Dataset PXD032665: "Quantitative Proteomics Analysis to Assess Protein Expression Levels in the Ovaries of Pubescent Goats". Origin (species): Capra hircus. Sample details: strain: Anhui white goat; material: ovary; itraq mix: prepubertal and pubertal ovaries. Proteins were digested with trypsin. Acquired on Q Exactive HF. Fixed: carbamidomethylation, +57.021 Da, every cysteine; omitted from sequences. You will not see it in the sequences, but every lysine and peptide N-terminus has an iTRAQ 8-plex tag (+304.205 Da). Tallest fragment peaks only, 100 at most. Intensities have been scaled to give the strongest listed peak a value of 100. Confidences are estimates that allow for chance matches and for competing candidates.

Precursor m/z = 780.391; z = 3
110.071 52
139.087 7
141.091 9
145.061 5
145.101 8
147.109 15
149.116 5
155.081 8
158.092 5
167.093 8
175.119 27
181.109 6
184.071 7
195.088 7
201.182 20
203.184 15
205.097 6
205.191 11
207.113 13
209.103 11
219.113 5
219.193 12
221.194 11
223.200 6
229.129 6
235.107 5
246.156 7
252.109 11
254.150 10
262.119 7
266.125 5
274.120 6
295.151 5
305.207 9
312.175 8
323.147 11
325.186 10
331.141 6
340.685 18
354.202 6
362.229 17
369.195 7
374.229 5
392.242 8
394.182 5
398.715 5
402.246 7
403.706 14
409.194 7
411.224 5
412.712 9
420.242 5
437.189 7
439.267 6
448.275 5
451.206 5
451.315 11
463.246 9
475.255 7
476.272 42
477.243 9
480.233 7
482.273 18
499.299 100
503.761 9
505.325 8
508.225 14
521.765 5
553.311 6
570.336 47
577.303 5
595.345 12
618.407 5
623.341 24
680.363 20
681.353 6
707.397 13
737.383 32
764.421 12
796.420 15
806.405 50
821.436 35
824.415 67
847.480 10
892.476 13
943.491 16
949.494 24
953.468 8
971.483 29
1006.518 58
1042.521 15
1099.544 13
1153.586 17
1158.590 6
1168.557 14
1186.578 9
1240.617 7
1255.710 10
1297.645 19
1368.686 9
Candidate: GNFGGSFAGSFGGAGGHAPGVAR (99%)
Modifications: only the fixed ones
Monoisotopic mass: 2338.1510 Da
Backbone bonds with an ion: 21 of 22
Annotation: imm(H) (110.071) | int. GS (145.061) | int. PG (155.081) | y1-NH3 (158.092) | int. GH-CO (167.093) | y1 (175.119) | int. HA-CO (181.109) | int. GH (195.088) | int. FG (205.097) | int. SF-CO (207.113) | int. HA (209.103) | int. FA (219.113) | y2-NH3 (229.129) | int. SF (235.107) | y2 (246.156) | int. GGH (252.109) | int. PGV (254.150) | int. NF (262.119) | int. GHA (266.125) | int. AGGH (323.147) | int. APGV (325.186) | y7++ (354.202) | b1 (362.229) | y4 (402.246) | y9++ (411.224) | a2 (448.275) | y11++ (475.255) | b2 (476.272) | y5-NH3 (482.273) | y5 (499.299) | y12++ (503.761) | y6-NH3 (553.311) | y6 (570.336) | y13++ (577.303) | a3 (595.345) | b3 (623.341) | b4 (680.363) | y7 (707.397) | b5 (737.383) | y8 (764.421) | a6 (796.420) | b6-H2O (806.405) | y9 (821.436) | b6 (824.415) | y10 (892.476) | a7 (943.491) | y11 (949.494) | b7-H2O (953.468) | b7 (971.483) | y12 (1006.518) | b8 (1042.521) | b9 (1099.544) | y13 (1153.586) | a10 (1158.590) | b10-H2O (1168.557) | b10 (1186.578) | y14 (1240.617) | y15 (1297.645) | y16 (1368.686)